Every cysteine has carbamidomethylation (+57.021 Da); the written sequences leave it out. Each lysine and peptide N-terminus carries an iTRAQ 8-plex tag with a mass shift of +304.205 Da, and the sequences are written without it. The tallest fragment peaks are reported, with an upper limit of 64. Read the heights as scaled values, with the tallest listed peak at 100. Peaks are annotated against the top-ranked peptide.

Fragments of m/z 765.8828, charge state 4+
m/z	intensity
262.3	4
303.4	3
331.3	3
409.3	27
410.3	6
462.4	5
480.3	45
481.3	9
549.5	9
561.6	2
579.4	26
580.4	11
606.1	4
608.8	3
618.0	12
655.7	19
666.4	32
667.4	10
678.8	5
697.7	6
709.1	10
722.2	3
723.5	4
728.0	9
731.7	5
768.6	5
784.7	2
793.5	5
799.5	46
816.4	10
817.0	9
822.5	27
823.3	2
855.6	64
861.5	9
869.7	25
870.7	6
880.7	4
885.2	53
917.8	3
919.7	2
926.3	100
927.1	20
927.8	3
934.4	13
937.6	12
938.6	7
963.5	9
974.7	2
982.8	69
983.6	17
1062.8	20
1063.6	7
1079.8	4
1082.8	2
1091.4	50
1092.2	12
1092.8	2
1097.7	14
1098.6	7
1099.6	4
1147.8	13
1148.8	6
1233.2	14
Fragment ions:
ion	m/z
b13++	926.3
b14++	982.8
b16++	1091.4
y4	480.3
y6	666.4
y3	409.3
y5	579.4
b12++	869.7
b15++	1062.8
y10	1097.7
b17++	1147.8
y9	937.6
y5 isotope	580.4
y6 isotope	667.4
y4 isotope	481.3
b5	861.5
y10++	549.5
y10 isotope	1098.6
y9 isotope	938.6
y3 isotope	410.3
y2	262.3
y11++	606.1
b6	974.7
Peptide call: ADQELLM(+15.99)YSHDNIICGITSVAFSR
Reliability: 99%
Molecular formula: C125[13C]7H210N35[15N]O43S2
Calculated mass: 3059.4999 Da
Precursor mass error: +0.7 ppm
Explained intensity: 54%
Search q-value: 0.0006
Precursor neutral mass: 3059.502 Da
Order taken from the database: A1-L5, M7-N12, S23-R24

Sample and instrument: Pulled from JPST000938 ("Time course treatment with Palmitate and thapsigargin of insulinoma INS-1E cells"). This one is from Rattus rattus. Proteins were cut into peptides with trypsin. Fragment spectra were generated by CID and measured on LTQ Orbitrap Velos. Fragment masses are of low resolution, good to about 0.5 m/z.